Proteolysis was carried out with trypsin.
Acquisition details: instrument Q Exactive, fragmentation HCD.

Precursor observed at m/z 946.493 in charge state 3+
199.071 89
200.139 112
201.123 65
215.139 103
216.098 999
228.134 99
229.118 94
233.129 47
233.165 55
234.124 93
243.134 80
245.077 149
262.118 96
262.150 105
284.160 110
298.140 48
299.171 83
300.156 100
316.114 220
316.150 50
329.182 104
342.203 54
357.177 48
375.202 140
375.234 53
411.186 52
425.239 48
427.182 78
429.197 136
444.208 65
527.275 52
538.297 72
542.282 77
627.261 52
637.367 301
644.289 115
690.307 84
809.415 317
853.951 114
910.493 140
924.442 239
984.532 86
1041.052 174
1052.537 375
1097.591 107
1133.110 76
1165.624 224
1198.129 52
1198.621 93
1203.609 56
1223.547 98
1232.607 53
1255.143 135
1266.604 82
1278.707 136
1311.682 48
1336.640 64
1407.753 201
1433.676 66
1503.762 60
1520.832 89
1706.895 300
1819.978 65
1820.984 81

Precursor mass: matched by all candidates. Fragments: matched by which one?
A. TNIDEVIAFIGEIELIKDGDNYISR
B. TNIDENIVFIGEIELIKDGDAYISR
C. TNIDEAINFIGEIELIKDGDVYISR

Select C (TNIDEAINFIGEIELIKDGDVYISR).

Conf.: 99%
What each peak is: [(199.071, "b2-NH3"), (200.139, "internal-NI-CO"), (201.123, "internal-IS"), (215.139, "internal-EI-CO"), (216.098, "b2"), (228.134, "internal-NI"), (229.118, "internal-ID"), (234.124, "internal-NF-CO"), (243.134, "internal-EI"), (245.077, "internal-DE"), (262.118, "internal-NF"), (262.150, "y2"), (299.171, "internal-AIN"), (300.156, "internal-IGE"), (316.114, "internal-DEA"), (329.182, "b3"), (375.202, "internal-INF"), (375.234, "y3"), (427.182, "b4-NH3"), (429.197, "internal-IDEA"), (444.208, "b4"), (538.297, "y4"), (627.261, "b6-NH3"), (637.367, "y5"), (644.289, "b6"), (809.415, "y7"), (853.951, "y15^2"), (910.493, "y16^2"), (924.442, "y8"), (1041.052, "y18^2"), (1052.537, "y9"), (1097.591, "y19^2"), (1133.110, "y20^2"), (1165.624, "y10"), (1255.143, "y22^2"), (1278.707, "y11"), (1311.682, "y23^2"), (1407.753, "y12"), (1520.832, "y13"), (1706.895, "y15"), (1819.978, "y16"), (1820.984, "y16 isotope")]